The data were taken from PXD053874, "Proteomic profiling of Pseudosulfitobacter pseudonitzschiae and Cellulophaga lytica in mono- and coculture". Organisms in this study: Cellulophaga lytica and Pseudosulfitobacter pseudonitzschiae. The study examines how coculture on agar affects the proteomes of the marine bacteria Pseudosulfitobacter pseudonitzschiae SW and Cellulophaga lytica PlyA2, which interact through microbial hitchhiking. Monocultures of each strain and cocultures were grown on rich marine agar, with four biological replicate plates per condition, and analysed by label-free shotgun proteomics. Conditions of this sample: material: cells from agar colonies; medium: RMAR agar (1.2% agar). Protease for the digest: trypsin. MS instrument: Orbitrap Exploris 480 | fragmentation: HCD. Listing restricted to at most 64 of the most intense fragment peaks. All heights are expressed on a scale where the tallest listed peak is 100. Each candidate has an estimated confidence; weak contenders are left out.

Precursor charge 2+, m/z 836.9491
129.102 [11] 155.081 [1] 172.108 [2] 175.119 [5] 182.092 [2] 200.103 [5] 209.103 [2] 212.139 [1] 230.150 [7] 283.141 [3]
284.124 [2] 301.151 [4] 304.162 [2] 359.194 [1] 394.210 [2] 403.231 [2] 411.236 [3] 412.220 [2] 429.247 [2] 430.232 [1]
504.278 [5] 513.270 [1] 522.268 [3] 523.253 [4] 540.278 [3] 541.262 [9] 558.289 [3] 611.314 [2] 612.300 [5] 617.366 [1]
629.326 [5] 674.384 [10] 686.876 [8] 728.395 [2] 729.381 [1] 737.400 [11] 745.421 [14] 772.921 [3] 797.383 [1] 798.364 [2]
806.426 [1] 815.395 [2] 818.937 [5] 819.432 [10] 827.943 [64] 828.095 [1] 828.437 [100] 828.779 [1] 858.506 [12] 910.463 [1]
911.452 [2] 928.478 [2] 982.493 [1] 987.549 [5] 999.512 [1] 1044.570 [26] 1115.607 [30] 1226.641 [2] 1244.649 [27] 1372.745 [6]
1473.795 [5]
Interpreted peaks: 175.119: y1 +R, 304.162: y2 +E, 403.231: y3 +V, 504.278: y4 +T, 617.366: y5 +L, 674.384: y6 +G, 745.421: y7 +A, 858.506: y8 +I, 987.549: y9 +E, 1044.570: y10 +G, 1115.607: y11 +A, 1244.649: y12 +E, 1372.745: y13 +K, 686.876: y13^2, 1473.795: y14 +T, 737.400: y14^2, 772.921: y15^2 +A, 200.103: b2 +QA, 301.151: b3 +T, 429.247: b4 +K, 558.289: b5 +E, 629.326: b6 +A, 815.395: b8 +GE, 928.478: b9 +I, 999.512: b10 +A, 728.395: y7-17, 1226.641: y12-18, 182.092: b2-18, 283.141: b3-18, 284.124: b3-17, 411.236: b4-18, 412.220: b4-17, 540.278: b5-18, 541.262: b5-17, 611.314: b6-18, 612.300: b6-17, 797.383: b8-18, 798.364: b8-17, 910.463: b9-18, 911.452: b9-17, 982.493: b10-17, 172.108: a2, 827.943: p-18^2, 828.437: p-17^2, 212.139: int TK-18, 230.150: int TK, 359.194: int TKE, 430.232: int ATKE
Match: QATKEAGEIAGLTVER - confident
Modified residues: none
Monoisotopic mass: 1671.8792 Da
Error: +2.7 ppm
Intensity explained: 91%
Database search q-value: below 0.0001
From protein: Chaperone protein DnaK (dnaK, F0RAD4)
Protein positions: 150-165